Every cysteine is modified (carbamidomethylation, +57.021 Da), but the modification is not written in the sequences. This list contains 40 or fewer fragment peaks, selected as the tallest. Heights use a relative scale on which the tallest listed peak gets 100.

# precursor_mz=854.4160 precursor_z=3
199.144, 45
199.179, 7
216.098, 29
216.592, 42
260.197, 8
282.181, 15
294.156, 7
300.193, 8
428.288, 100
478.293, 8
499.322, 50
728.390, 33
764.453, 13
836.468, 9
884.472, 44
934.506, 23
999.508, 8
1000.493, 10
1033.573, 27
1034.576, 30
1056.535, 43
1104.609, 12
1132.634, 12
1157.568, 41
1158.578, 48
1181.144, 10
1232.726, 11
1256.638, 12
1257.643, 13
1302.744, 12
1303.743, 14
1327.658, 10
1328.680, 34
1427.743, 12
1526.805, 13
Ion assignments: y4 (428.288), y5 (499.322), b12 (1328.680), internal PAI (282.181), y2 (260.197)
Candidate: KPAAHVFTAEFEAEEM[Oxidation]EEAPAIK
Match confidence: 0.60
Other candidates: none of these - 0.40

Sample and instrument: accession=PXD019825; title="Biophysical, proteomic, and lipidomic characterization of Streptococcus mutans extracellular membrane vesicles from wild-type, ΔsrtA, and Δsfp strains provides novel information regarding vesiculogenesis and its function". Taxonomy: Streptococcus mutans serotype C. The sample: material: cytoplasmic membrane; medium: Terleckyj defined medium; genotype: sfp deletion. Proteins were cut into peptides with trypsin. The peptides were measured on Q Exactive HF.